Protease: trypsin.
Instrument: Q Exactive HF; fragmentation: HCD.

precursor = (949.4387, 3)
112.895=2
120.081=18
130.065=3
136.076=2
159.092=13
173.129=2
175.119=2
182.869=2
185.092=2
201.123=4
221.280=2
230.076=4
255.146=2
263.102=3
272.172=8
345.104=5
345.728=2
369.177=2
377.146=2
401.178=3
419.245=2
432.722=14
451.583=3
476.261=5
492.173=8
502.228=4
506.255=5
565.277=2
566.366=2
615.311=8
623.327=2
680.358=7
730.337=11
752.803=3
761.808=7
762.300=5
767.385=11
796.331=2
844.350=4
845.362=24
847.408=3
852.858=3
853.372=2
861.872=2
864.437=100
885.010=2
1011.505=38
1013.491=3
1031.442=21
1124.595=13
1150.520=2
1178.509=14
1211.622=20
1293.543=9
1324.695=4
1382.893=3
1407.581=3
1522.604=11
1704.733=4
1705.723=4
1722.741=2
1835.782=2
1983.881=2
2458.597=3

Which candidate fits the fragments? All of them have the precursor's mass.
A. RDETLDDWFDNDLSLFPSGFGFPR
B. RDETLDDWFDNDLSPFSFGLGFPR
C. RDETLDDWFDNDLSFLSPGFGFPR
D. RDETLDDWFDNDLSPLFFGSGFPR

A, i.e. RDETLDDWFDNDLSLFPSGFGFPR. The b and y ions that match come to 27 for A, 20 for B, 24 for C and 21 for D.

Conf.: 99%
Matched peaks:
120.081 → imm F
159.092 → imm W
173.129 → int(LS-CO)
175.119 → y1+
185.092 → int(PS)
201.123 → int(LS)
230.076 → int(DN)
255.146 → y2-NH3+
263.102 → int(FD)
272.172 → y2+
345.104 → int(DND)
377.146 → int(FDN)
401.178 → b3+
419.245 → y3+
432.722 → y8++
476.261 → y4+
492.173 → int(FDND)
502.228 → b4+
506.255 → y9++
615.311 → b5+
623.327 → y5+
680.358 → y6+
730.337 → b6+
752.803 → b12-H2O++
761.808 → b12++
767.385 → y7+
845.362 → b7+
847.408 → y8-NH3+
852.858 → b14-H2O++
861.872 → b14++
864.437 → y8+
1011.505 → y9+
1031.442 → b8+
1124.595 → y10+
1150.520 → a9+
1178.509 → b9+
1211.622 → y11+
1293.543 → b10+
1324.695 → y12+
1407.581 → b11+
1522.604 → b12+
1704.733 → b14-H2O+
1705.723 → b14-H2O+ M+1
1722.741 → b14+